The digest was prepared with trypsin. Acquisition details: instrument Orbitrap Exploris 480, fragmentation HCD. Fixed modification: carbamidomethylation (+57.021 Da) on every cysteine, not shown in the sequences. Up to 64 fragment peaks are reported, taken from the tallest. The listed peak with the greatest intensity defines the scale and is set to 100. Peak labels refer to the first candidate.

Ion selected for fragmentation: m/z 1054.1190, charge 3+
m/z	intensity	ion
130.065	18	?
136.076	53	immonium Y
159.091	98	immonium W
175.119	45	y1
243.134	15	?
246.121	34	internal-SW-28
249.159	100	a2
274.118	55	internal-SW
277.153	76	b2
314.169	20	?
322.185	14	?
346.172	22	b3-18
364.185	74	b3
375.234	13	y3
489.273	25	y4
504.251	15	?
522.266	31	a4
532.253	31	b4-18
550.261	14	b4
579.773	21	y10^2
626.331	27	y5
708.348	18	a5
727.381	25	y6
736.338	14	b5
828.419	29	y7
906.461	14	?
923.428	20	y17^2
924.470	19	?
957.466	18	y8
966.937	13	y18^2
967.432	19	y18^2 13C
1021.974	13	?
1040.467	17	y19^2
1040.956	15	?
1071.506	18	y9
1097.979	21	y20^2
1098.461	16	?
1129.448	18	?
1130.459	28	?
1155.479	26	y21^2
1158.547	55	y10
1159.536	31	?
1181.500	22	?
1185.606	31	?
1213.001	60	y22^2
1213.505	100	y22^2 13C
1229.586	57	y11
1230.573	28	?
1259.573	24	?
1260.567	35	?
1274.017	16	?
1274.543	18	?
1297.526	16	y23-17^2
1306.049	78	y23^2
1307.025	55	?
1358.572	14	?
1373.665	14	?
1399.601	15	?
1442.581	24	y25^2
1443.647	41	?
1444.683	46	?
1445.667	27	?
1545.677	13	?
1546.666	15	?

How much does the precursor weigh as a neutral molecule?
Take the m/z, subtract 1.00728, multiply what remains by 3, and you get 3159.335 Da.

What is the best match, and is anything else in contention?
#1 LYSWWDDDM(ox)SGETDTLASNETTHNSIR, probability 99%

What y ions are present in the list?
y1, y3, y4, y5, y6, y7, y8, y9, y10, y11, y17, y18, y19, y20, y21, y22, y23 and y25.